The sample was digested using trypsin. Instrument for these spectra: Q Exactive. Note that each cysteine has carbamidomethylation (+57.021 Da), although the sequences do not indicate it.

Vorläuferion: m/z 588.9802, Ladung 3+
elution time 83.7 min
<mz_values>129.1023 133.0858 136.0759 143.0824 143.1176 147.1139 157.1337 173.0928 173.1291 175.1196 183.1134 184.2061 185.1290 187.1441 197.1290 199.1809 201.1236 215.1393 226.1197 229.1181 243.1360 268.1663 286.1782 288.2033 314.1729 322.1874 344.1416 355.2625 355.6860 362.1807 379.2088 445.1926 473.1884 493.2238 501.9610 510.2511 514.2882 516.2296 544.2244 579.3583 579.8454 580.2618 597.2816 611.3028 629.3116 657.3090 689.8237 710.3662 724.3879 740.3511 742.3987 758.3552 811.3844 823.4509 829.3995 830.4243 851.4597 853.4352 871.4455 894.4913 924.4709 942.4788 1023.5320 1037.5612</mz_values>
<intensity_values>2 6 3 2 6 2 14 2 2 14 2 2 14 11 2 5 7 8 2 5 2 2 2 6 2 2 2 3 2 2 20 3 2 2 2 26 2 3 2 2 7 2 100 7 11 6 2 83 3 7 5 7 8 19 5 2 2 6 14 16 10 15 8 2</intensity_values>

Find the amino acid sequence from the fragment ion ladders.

The neutral mass is 1763.919 Da for the 3+ precursor at m/z 588.9802.

Reading the y ions from the C-terminus, with water plus a proton (19.018) as the start:
y1 175.1196: +156.1018 = R
y2 322.1874: +147.0678 = F
y3 379.2088: +57.0214 = G
y4 510.2511: +131.0423 = M
y5 597.2816: +87.0305 = S
y6 710.3662: +113.0846 = L/I
y7 823.4509: +113.0847 = L/I
y8 894.4913: +71.0404 = A
y9 1023.5320: +129.0407 = E
Difference between MH+ and the last y ion: 741.39 = an open gap

b ladder (N-terminus first), start = proton (1.007):
b2 185.1290: +184.1217 = a gap that could be A + L/I
b3 286.1782: +101.0492 = T
b5 514.2882: +228.1100 = a gap that could be D + L/I, or E + V, or M + P
b6 629.3116: +115.0234 = D
b7 742.3987: +113.0871 = L/I
b8 871.4455: +129.0468 = E
b9 942.4788: +71.0333 = A

The steps fix <gap 184.1217>T<gap 228.1100>DLEALLSMGFR, where a mass stands for residues that they leave open. Mass does not tell L from I, so L stands for either.

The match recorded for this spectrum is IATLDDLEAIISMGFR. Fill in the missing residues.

IA weighs 184.121, for the gap of 184.1217.
LD weighs 228.111, for the gap of 228.1100.
Its calculated mass is 1763.913 Da, and the precursor gives 1763.919.

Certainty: 99%
Ion assignments: y1 175.1196; y2 322.1874; y3 379.2088; y4 510.2511; y5 597.2816; y6 710.3662; y6²⁺ 355.6860; y7 823.4509; y8 894.4913; y9 1023.5320; b2 185.1290; b3 286.1782; b5 514.2882; b6 629.3116; b7 742.3987; b8 871.4455; b9 942.4788; y3-NH3 362.1807; y4-NH3 493.2238; y5-NH3 580.2618; b3-H2O 268.1663; b6-H2O 611.3028; b7-H2O 724.3879; b8-H2O 853.4352; b9-H2O 924.4709; b10-H2O 1037.5612; a2 157.1337; internal AT 173.0928; internal IS-CO 173.1291; internal IS-H2O 183.1134; internal TL-CO 187.1441; internal TL-H2O 197.1290; internal IS 201.1236; internal TL 215.1393; internal LD 229.1181; internal LE 243.1360; internal LEA 314.1729; internal LDD 344.1416; internal TLDD 445.1926; internal DDLE 473.1884